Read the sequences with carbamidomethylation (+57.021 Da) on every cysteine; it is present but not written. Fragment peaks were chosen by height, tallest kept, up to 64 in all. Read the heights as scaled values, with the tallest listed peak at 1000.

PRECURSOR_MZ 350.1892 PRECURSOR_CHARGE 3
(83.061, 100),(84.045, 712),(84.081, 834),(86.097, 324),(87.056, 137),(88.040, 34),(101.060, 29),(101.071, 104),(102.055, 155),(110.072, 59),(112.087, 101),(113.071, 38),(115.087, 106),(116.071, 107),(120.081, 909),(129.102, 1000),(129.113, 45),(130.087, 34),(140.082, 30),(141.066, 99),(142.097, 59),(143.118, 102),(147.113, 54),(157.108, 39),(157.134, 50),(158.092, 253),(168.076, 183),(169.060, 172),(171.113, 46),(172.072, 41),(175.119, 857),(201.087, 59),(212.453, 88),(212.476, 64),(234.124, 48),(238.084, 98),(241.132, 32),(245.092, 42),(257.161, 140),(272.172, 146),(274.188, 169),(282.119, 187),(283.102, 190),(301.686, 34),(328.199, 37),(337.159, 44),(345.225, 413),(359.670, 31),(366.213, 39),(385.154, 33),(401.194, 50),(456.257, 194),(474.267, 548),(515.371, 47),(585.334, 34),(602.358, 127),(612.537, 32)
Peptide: QGNFKEAVR, probability 99%
Formula: C45H73N15O14 | Calculated mass: 1047.5461 Da | Mass error: -0.4 ppm | Explained intensity: 70% | Bonds covered: 5 of 8 | From protein: Tetratricopeptide repeat-containing protein (SAMN04488557_2848, A0A1I7NQG7) | Residues the ladder does not order: Q1-F4
Assigned peaks: 120.081 (F immonium), 175.119 (y1), 84.081 (K-NH3 immonium), 84.045 (E-H2O immonium), 474.267 (y4), 345.225 (y3), 158.092 (a2), 456.257 (y4-H2O), 283.102 (b3-NH3), 282.119 (b3-H2O), 168.076 (b2-H2O), 169.060 (b2-NH3), 274.188 (y2), 102.055 (E immonium), 257.161 (y2-NH3), 87.056 (N immonium), 602.358 (y5), 101.071 (a1), 143.118 (int. AV-CO), 112.087 (R-NH3 immonium), 201.087 (int. EA), 171.113 (int. AV), 129.113 (R immonium), 172.072 (int. GN), 366.213 (y6-H2O^2+), 157.108 (y1-H2O), 328.199 (y3-NH3), 301.686 (y5^2+), 585.334 (y5-NH3)

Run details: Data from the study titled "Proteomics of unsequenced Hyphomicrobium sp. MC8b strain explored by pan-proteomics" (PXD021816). Taxonomy: Hyphomicrobium sp. MC8b. Sample details: strain: MC8b; material: cells; medium: mineral minimal medium; time: exponential phase; genome: PRJEB40967. Proteins were subjected to digestion with trypsin. Mass spectrometer: Q Exactive HF.